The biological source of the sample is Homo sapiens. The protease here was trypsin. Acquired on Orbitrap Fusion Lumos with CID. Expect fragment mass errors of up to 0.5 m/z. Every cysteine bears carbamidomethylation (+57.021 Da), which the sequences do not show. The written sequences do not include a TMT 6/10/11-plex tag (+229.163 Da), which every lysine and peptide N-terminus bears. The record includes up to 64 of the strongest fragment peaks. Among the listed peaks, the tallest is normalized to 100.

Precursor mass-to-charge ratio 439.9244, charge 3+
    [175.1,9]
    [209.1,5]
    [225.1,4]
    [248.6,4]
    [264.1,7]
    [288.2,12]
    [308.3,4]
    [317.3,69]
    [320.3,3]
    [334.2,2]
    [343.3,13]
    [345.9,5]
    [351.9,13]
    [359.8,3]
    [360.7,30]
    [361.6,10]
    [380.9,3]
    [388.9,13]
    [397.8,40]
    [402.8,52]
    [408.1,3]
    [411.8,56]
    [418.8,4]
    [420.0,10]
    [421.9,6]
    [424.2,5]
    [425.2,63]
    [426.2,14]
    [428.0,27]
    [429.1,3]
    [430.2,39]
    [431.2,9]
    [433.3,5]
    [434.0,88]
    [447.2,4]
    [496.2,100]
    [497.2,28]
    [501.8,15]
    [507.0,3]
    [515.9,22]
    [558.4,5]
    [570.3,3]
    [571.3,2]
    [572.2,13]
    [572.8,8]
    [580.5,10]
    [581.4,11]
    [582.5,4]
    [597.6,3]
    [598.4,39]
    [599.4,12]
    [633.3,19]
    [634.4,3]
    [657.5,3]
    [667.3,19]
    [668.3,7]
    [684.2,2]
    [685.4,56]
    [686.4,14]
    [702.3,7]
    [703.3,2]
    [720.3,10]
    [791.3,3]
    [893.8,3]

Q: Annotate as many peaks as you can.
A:
175.1	y1
248.6	y4²⁺
288.2	y2
317.3	y5²⁺
343.3	b5²⁺
351.9	y6-H2O²⁺
360.7	y6²⁺
402.8	b6-H2O²⁺
411.8	b6²⁺
425.2	y3
426.2	y3+i
430.2	b2
431.2	b2+i
434.0	precursor-H2O³⁺
447.2	b7²⁺
496.2	y4
497.2	y4+i
515.9	b8²⁺
572.2	b9²⁺
598.4	b4
599.4	b4+i
633.3	y5
634.4	y5+i
667.3	b5-H2O
668.3	b5-H2O+i
685.4	b5
686.4	b5+i
702.3	y6-H2O
720.3	y6
791.3	y7

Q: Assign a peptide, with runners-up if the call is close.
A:
  SLPASHAHLR: 99%

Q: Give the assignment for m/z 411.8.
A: m/z 411.8 is labelled b6²⁺, which refers to the first 6 residues (SLPASH), charge 2+.